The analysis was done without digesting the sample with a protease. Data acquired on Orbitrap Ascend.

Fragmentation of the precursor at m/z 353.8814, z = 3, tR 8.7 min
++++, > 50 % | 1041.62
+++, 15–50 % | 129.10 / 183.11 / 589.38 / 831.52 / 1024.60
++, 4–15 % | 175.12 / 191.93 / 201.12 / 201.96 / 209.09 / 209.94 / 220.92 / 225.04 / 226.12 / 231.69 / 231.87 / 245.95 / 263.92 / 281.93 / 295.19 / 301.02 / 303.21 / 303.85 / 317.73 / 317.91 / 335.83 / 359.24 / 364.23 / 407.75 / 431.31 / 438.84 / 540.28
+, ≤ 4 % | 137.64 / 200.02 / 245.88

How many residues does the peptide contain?
The peptide has 9 residues.

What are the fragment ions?
175.12 y1 | 303.21 y2 | 431.31 y3 | 589.38 y5 | 295.19 y5++ | 359.24 y6++ | 831.52 y7 | 407.75 y7-NH3++ | 540.28 b5-H2O | 201.12 a2

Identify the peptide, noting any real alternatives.
EVNKSAKKR
Confidence: 99%
Also possible: nothing close